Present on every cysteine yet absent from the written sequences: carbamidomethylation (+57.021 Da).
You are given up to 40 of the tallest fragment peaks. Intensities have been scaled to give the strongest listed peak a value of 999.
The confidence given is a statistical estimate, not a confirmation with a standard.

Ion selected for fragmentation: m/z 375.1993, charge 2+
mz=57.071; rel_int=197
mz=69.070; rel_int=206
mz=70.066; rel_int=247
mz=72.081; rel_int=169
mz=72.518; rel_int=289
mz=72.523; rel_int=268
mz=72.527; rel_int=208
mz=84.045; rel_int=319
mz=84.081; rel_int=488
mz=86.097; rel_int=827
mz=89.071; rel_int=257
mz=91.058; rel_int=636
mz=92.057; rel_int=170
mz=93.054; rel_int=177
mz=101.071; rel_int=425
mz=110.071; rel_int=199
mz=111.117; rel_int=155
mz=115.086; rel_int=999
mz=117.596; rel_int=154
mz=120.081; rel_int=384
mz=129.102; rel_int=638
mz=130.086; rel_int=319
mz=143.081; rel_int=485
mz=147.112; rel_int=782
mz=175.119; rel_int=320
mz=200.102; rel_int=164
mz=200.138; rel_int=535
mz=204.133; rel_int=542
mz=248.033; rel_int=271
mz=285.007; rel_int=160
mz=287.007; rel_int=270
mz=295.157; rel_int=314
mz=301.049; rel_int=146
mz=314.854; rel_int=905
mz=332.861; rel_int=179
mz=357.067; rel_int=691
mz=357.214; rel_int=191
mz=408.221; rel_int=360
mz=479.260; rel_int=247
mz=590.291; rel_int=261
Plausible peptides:
* AAQAGFGK: 99%
Modifications: none | Elemental formula: C33H52N10O10 | Error: -3.7 ppm | Share of listed intensity explained: 43% | Bond coverage: 5 of 7 | Species: Nitrospira moscoviensis | Order not fixed by the main ion series: G5-F6
Peak identities: 147.112 is y(1) | 204.133 is y(2) | 408.221 is y(4) | 479.260 is y(5) | 143.081 is b(2) | 129.102 is y(1)-H2O | 130.086 is y(1)-NH3 | 590.291 is y(6)-NH3 | 115.086 is a(2) | 84.045 is Imm-Q-NH3 | 84.081 is Imm-K-NH3 | 101.071 is Imm-Q | 120.081 is Imm-F

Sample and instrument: Species sampled: Nitrospira moscoviensis. Recorded for this sample: run type: fraction series; strain: M-1; genome: NZ_CP011801.1; material: cells; medium: NOB mineral salts medium with nitrite; setting: membrane bioreactor, steady state; extract: soluble protein fraction, high pH reversed-phase fractionated; fraction: high pH fraction 8. Proteins were digested with trypsin. Acquired on Q Exactive.